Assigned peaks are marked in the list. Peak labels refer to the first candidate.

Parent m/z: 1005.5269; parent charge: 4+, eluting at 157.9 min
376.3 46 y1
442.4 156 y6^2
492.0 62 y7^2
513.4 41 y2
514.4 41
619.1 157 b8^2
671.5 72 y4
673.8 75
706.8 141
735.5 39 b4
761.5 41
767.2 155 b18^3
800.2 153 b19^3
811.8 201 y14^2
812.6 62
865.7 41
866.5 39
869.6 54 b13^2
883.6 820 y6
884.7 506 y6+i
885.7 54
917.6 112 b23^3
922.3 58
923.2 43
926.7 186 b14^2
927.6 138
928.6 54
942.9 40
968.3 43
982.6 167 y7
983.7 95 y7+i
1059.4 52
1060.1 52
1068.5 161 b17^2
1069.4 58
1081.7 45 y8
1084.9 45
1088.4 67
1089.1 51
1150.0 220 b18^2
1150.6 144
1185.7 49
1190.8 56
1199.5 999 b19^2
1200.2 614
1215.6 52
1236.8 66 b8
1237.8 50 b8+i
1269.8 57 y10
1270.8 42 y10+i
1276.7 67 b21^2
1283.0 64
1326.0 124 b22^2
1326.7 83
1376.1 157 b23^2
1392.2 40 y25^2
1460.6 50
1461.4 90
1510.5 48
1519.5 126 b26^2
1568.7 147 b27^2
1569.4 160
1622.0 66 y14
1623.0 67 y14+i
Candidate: (+229.16)-RPHDYQPLPGMSEN(+0.98)PSVYVPGVVSTVVPDSAHK(+229.16), moderate; alternatively (+229.16)-RPHDYQ(+0.98)PLPGMSENPSVYVPGVVSTVVPDSAHK(+229.16), very weak
The fragments leave the site open.
Source protein: Splicing factor U2AF 65 kDa subunit (U2AF2, P26368)
Position in protein: 228-260
Protein's organism: Homo sapiens

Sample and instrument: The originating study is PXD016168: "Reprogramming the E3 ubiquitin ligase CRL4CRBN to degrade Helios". Species: Homo sapiens. Sample details: run type: fraction series; strain: Jurkat; material: cells; health: T-cell acute lymphoblastic leukemia cell line; time: 4 hours; tmt channels: vehicle (DMSO) x3, ALV1 1 µM, ALV2 1 µM; fraction: 21. Enzyme: trypsin. The spectra come from Orbitrap Fusion Lumos, and fragmentation was by CID. MS2 resolution: low (0.5 m/z tolerance).